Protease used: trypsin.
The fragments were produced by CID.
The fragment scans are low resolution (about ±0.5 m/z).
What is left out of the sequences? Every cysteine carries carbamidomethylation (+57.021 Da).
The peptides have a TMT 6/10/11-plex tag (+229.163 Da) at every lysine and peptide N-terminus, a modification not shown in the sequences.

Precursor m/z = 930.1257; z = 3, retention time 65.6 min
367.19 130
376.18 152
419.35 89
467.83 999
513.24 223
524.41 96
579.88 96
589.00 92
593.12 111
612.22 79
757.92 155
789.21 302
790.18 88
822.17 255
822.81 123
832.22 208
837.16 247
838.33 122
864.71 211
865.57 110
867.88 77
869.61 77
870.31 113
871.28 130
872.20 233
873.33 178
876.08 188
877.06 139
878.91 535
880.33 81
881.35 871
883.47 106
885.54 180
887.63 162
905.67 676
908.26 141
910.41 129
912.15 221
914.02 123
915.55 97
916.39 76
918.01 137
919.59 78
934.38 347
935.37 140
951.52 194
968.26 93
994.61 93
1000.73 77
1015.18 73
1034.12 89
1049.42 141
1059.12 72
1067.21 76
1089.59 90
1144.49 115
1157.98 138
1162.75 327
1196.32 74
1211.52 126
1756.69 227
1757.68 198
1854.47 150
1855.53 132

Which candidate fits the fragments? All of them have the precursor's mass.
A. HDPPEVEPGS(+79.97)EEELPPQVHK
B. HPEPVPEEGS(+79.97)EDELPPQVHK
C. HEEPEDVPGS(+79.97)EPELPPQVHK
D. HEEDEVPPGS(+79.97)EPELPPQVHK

It's B: HPEPVPEEGS(+79.97)EDELPPQVHK. Matched ions (b and y): 14 for A, 22 for B, 17 for C and 17 for D.

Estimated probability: 99%
Annotated peaks: 367.19 = b_1, 376.18 = y_1, 419.35 = y_5^2, 467.83 = y_6^2, 513.24 = y_2, 589.00 = y_8^2, 593.12 = b_3, 612.22 = y_3, 757.92 = b_12-H3PO4^2, 789.21 = b_5, 790.18 = b_5 M+1, 822.17 = b_13-H3PO4^2, 822.81 = y_12^2, 837.16 = y_5, 838.33 = y_5 M+1, 871.28 = b_13^2, 878.91 = b_14-H3PO4^2, 887.63 = y_13^2, 934.38 = y_6, 935.37 = y_6 M+1, 951.52 = y_15-H3PO4^2 or y_14^2, 1015.18 = b_7, 1049.42 = y_17-H3PO4^2, 1089.59 = b_18-H3PO4^2 or y_17-H2O^2, 1144.49 = b_8, 1157.98 = b_19-H3PO4^2, 1162.75 = y_18^2, 1211.52 = y_19^2, 1756.69 = b_14-H3PO4 or y_13-NH3, 1854.47 = b_14, 1855.53 = b_14 M+1